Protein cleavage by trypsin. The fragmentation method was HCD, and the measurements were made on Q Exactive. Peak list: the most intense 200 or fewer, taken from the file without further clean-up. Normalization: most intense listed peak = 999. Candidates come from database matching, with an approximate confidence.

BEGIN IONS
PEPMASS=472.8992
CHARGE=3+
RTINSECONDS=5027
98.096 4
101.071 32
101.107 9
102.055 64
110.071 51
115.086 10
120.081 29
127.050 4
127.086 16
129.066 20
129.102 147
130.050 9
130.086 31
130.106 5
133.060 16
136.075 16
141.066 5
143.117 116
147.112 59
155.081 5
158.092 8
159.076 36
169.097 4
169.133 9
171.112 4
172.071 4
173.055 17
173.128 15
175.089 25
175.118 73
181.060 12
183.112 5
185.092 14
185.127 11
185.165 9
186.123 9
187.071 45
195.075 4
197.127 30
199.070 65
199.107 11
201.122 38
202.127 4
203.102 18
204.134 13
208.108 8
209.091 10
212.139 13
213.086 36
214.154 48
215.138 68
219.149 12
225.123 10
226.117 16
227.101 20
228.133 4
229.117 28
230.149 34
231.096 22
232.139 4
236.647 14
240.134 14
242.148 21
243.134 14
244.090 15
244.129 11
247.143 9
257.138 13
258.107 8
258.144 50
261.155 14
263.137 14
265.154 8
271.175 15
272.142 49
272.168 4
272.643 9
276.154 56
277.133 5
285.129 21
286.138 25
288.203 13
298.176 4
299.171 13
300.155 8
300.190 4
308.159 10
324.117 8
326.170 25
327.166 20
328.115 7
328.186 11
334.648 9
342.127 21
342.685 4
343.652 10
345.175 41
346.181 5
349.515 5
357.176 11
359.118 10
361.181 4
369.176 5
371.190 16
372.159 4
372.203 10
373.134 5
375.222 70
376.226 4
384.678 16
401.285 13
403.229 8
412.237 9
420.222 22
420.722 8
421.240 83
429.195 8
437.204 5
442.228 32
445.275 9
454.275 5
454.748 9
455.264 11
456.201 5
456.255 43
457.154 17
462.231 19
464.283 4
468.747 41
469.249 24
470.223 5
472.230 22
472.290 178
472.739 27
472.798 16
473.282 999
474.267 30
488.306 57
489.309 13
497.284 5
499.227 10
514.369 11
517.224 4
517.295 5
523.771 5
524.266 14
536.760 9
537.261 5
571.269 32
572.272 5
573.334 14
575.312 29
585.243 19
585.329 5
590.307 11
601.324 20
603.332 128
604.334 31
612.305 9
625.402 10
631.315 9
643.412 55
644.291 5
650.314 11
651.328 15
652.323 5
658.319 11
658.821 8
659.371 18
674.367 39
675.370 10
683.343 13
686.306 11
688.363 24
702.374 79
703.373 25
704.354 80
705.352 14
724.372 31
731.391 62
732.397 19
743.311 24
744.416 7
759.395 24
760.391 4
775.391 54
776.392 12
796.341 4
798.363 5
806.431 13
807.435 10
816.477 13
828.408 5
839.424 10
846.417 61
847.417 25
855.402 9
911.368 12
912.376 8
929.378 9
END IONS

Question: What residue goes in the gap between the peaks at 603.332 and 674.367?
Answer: The separation is 71.035, consistent with alanine (A) at residue mass 71.037.

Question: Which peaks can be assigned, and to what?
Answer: 101.107 (K immonium); 102.055 (E immonium); 129.102 (y1-H2O); 130.086 (y1-NH3); 130.106 (y1-H2O 13C); 147.112 (y1); 212.139 (b2-H2O); 230.149 (b2); 244.090 (int(DGA)); 258.144 (y2-H2O); 276.154 (y2); 277.133 (b5-H2O++); 286.138 (b5++); 300.155 (int(ADL)); 324.117 (int(DPE-H2O)); 327.166 (b3-H2O); 328.186 (int(DLV)); 334.648 (b6-H2O++); 342.127 (int(DPE)); 343.652 (b6++); 345.175 (b3); 346.181 (b3 13C); 357.176 (int(GADL)); 359.118 (int(DGAD)); 372.159 (b7++); 373.134 (int(EDGA)); 375.222 (y3); 376.226 (y3 13C); 442.228 (b4); 457.154 (int(DPED)); 470.223 (int(KDPE)); 488.306 (y4); 489.309 (y4 13C); 536.760 (y10++); 537.261 (y10++ 13C); 571.269 (b5); 572.272 (b5 13C); 603.332 (y5); 604.334 (y5 13C); 658.319 (y12++); 658.821 (y12++ 13C); 674.367 (y6); 675.370 (y6 13C); 731.391 (y7); 732.397 (y7 13C); 743.311 (b7); 796.341 (b8-H2O); 828.408 (y8-H2O); 846.417 (y8); 847.417 (y8 13C); 911.368 (b9-H2O); 912.376 (b9-H2O 13C); 929.378 (b9)

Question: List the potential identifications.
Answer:
* TKDPEDGADLVEK (confidence 99%)

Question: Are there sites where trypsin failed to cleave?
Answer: Yes, 1; the enzyme did not cut after K2.

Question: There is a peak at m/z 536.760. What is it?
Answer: The peak at m/z 536.760 is the ion y10++, which here means the last 10 residues (PEDGADLVEK), charge 2+.

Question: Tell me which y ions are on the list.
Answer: y1, y2, y3, y4, y5, y6, y7, y8, y10 and y12.

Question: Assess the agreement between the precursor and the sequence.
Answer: The calculated m/z is 472.8999, so the error is -1.6 ppm.